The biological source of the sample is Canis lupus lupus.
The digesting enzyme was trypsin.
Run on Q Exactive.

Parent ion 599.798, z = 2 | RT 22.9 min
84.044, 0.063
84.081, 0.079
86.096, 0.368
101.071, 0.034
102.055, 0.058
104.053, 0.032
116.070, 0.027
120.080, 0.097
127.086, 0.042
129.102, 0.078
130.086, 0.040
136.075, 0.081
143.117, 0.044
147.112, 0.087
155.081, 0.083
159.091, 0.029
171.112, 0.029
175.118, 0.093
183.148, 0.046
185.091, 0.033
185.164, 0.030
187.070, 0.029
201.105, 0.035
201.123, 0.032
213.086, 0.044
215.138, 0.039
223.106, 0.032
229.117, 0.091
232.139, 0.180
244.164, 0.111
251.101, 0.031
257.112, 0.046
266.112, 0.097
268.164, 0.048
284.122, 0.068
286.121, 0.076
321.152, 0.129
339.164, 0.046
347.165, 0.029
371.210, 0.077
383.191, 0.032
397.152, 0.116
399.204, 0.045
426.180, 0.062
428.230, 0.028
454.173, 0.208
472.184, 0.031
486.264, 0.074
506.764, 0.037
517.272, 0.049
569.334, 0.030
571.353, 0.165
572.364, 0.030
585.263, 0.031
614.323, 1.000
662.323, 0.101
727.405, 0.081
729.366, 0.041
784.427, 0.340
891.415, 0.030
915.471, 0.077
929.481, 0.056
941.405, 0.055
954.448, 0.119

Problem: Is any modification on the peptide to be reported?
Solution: Modifications to report: none.

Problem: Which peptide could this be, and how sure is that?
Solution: EGPMGLPGIDGR [99%]

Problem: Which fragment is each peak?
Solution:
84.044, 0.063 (Imm-E-18)
84.081, 0.079 (unassigned)
86.096, 0.368 (Imm-L/I)
101.071, 0.034 (unassigned)
102.055, 0.058 (a1)
104.053, 0.032 (Imm-M)
116.070, 0.027 (unassigned)
120.080, 0.097 (unassigned)
127.086, 0.042 (int GP-28)
129.102, 0.078 (unassigned)
130.086, 0.040 (unassigned)
136.075, 0.081 (unassigned)
143.117, 0.044 (int GL-28)
147.112, 0.087 (unassigned)
155.081, 0.083 (int GP)
159.091, 0.029 (unassigned)
171.112, 0.029 (int GL)
175.118, 0.093 (y1)
183.148, 0.046 (unassigned)
185.091, 0.033 (unassigned)
185.164, 0.030 (unassigned)
187.070, 0.029 (b2)
201.105, 0.035 (unassigned)
201.123, 0.032 (int ID-28)
213.086, 0.044 (unassigned)
215.138, 0.039 (unassigned)
223.106, 0.032 (unassigned)
229.117, 0.091 (int ID)
232.139, 0.180 (y2)
244.164, 0.111 (unassigned)
251.101, 0.031 (unassigned)
257.112, 0.046 (unassigned)
266.112, 0.097 (b3-18)
268.164, 0.048 (int GLP)
284.122, 0.068 (b3)
286.121, 0.076 (int GPM)
321.152, 0.129 (unassigned)
339.164, 0.046 (unassigned)
347.165, 0.029 (y3)
371.210, 0.077 (unassigned)
383.191, 0.032 (int PGID)
397.152, 0.116 (b4-18)
399.204, 0.045 (int PMGL)
426.180, 0.062 (unassigned)
428.230, 0.028 (unassigned)
454.173, 0.208 (b5-18)
472.184, 0.031 (b5)
486.264, 0.074 (unassigned)
506.764, 0.037 (y10^2+)
517.272, 0.049 (y5)
569.334, 0.030 (unassigned)
571.353, 0.165 (unassigned)
572.364, 0.030 (unassigned)
585.263, 0.031 (b6)
614.323, 1.000 (y6)
662.323, 0.101 (unassigned)
727.405, 0.081 (y7)
729.366, 0.041 (unassigned)
784.427, 0.340 (y8)
891.415, 0.030 (unassigned)
915.471, 0.077 (y9)
929.481, 0.056 (unassigned)
941.405, 0.055 (unassigned)
954.448, 0.119 (unassigned)

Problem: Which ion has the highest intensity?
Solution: That peak, m/z 614.323, is y6: the last 6 residues (PGIDGR), charge 1+.

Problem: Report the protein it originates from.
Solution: Collagen alpha-2(I) chain (COL1A2, O46392), residues 465 to 476.

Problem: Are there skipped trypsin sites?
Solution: None present.

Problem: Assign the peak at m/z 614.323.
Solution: It is y6 at m/z 614.323: the last 6 residues (PGIDGR), charge 1+.